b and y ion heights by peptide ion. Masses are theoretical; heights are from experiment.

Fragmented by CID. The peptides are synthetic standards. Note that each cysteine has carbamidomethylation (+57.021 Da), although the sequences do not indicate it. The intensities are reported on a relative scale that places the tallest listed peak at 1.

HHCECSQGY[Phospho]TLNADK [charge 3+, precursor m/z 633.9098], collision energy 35
MZ: 218.082 | y: 0.02 | id: b3^2
MZ: 224.114 | y: 0.05 | id: y4^2
MZ: 262.140 | y: 0.13 | id: y2
MZ: 275.125 | y: 0.16 | id: b2
MZ: 282.603 | y: 0.05 | id: b4^2
MZ: 331.179 | y: 0.03 | id: y6^2
MZ: 333.177 | y: 0.16 | id: y3
MZ: 362.618 | y: 0.36 | id: b5^2
MZ: 406.134 | y: 0.21 | id: b6^2
MZ: 435.156 | y: 0.06 | id: b3
MZ: 447.220 | y: 0.30 | id: y4
MZ: 452.694 | y: 0.08 | id: y7^2
MZ: 470.163 | y: 0.59 | id: b7^2
MZ: 481.205 | y: 0.37 | id: y8^2
MZ: 498.674 | y: 0.42 | id: b8^2
MZ: 545.234 | y: 0.20 | id: y9^2
MZ: 560.304 | y: 0.31 | id: y5
MZ: 564.198 | y: 0.24 | id: b4
MZ: 588.750 | y: 0.41 | id: y10^2
MZ: 620.189 | y: 0.51 | id: b9^2
MZ: 661.352 | y: 0.45 | id: y6
MZ: 668.766 | y: 0.11 | id: y11^2
MZ: 670.713 | y: 0.11 | id: b10^2
MZ: 724.229 | y: 0.23 | id: b5
MZ: 727.255 | y: 0.12 | id: b11^2
MZ: 733.287 | y: 0.02 | id: y12^2
MZ: 784.276 | y: 0.15 | id: b12^2
MZ: 811.261 | y: 0.22 | id: b6
MZ: 813.302 | y: 0.13 | id: y13^2
MZ: 819.795 | y: 0.24 | id: b13^2
MZ: 877.308 | y: 0.29 | id: b14^2
MZ: 881.832 | y: 0.04 | id: y14^2
MZ: 904.381 | y: 0.29 | id: y7
MZ: 939.320 | y: 0.22 | id: b7
MZ: 961.403 | y: 1.00 | id: y8
MZ: 996.341 | y: 0.05 | id: b8
MZ: 1176.493 | y: 0.06 | id: y10
MZ: 1239.371 | y: 0.02 | id: b9

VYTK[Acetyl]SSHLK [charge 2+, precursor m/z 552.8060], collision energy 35
MZ: 260.197 | y: 0.08 | id: y2
MZ: 263.139 | y: 0.17 | id: b2
MZ: 364.187 | y: 0.07 | id: b3
MZ: 371.216 | y: 0.02 | id: y6^2
MZ: 397.256 | y: 0.06 | id: y3
MZ: 421.740 | y: 0.70 | id: y7^2
MZ: 423.211 | y: 0.01 | id: b7^2
MZ: 479.753 | y: 0.02 | id: b8^2
MZ: 484.288 | y: 0.14 | id: y4
MZ: 503.272 | y: 0.48 | id: y8^2
MZ: 534.292 | y: 0.17 | id: b4
MZ: 571.320 | y: 0.36 | id: y5
MZ: 621.324 | y: 0.02 | id: b5
MZ: 741.425 | y: 0.26 | id: y6
MZ: 842.473 | y: 1.00 | id: y7
MZ: 845.415 | y: 0.12 | id: b7
MZ: 958.499 | y: 0.21 | id: b8
MZ: 1005.536 | y: 0.04 | id: y8

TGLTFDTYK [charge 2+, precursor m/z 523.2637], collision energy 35
MZ: 159.076 | y: 0.06 | id: b2
MZ: 272.160 | y: 0.21 | id: b3
MZ: 310.176 | y: 0.04 | id: y2
MZ: 373.208 | y: 0.20 | id: b4
MZ: 387.687 | y: 0.01 | id: y6^2
MZ: 411.224 | y: 0.07 | id: y3
MZ: 444.229 | y: 0.27 | id: y7^2
MZ: 635.304 | y: 0.08 | id: b6
MZ: 673.319 | y: 0.51 | id: y5
MZ: 736.351 | y: 0.02 | id: b7
MZ: 774.367 | y: 1.00 | id: y6
MZ: 887.451 | y: 0.15 | id: y7
MZ: 899.415 | y: 0.04 | id: b8
MZ: 944.472 | y: 0.03 | id: y8